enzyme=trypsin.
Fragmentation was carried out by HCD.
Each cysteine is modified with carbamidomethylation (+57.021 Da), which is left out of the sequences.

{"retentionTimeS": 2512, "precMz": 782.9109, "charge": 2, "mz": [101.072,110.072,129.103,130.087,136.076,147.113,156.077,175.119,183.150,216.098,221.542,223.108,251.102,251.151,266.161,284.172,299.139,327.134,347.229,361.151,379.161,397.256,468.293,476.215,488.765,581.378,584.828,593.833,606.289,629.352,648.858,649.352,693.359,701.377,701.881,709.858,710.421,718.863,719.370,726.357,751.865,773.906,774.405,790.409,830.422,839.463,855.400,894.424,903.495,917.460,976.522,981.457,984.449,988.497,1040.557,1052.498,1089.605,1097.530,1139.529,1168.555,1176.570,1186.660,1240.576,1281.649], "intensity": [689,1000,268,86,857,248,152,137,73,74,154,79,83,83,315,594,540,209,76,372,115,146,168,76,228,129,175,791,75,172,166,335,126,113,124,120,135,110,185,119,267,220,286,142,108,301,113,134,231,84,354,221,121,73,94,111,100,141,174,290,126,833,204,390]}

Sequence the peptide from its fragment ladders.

A neutral mass of 1563.807 Da follows from the precursor at m/z 782.9109 with charge 2+.

y ladder as read from the C-terminus, with water plus a proton (19.018) as the base:
y1 147.113: +128.095 = K
y2 284.172: +137.059 = H
y3 397.256: +113.084 = L/I
y4 468.293: +71.037 = A
y5 581.378: +113.085 = L/I
y6 710.421: +129.043 = E
y7 839.463: +129.042 = E
y8 976.522: +137.059 = H
y9 1089.605: +113.083 = L/I
y10 1186.660: +97.055 = P
The gap from the last y ion to the whole peptide (MH+) is 378.15, which corresponds to residues not identified by this step

From the N-terminus, the b series, with one proton (1.007) as its origin:
b2 251.102: +250.095 = perhaps S + Y (order unknown)
b3 379.161: +128.059 = Q
b4 476.215: +97.054 = P
b6 726.357: +250.142 = perhaps H + L/I (order unknown)
b7 855.400: +129.043 = E
b8 984.449: +129.049 = E
b9 1097.530: +113.081 = L/I
b10 1168.555: +71.025 = A
b11 1281.649: +113.094 = L/I
From the last b ion to the whole peptide (MH+, less water): 265.15 = perhaps H + K (order unknown)

So far the sequence reads [gap 250.095]QPLHEELALHK, with masses in place of the unread parts. Read L as L or I.

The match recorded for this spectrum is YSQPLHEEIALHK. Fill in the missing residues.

- YS: calculated 250.095, observed 250.095
Peptide mass: 1563.805 Da (calculated).

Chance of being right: 99%
Fragment ions: 101.072 is imm. Q; 110.072 is imm. H; 129.103 is y_1-H2O; 130.087 is y_1-NH3; 136.076 is imm. Y; 147.113 is y_1; 216.098 is int SQ; 223.108 is a_2; 251.102 is b_2; 251.151 is int LH; 266.161 is y_2-H2O; 284.172 is y_2; 361.151 is b_3-H2O; 379.161 is b_3; 397.256 is y_3; 468.293 is y_4; 476.215 is b_4; 488.765 is y_8²⁺; 581.378 is y_5; 584.828 is y_10-H2O²⁺; 593.833 is y_10²⁺; 606.289 is int PLHEE; 648.858 is y_11-H2O²⁺; 649.352 is y_11-NH3²⁺; 701.377 is y_12²⁺; 701.881 is y_12²⁺ M+1; 709.858 is b_12²⁺; 710.421 is y_6; 719.370 is int PLHEEI; 726.357 is b_6; 773.906 is prec-H2O²⁺; 774.405 is prec-H2O²⁺ M+1; 839.463 is y_7; 855.400 is b_7; 976.522 is y_8; 984.449 is b_8; 1089.605 is y_9; 1097.530 is b_9; 1168.555 is b_10; 1186.660 is y_10; 1281.649 is b_11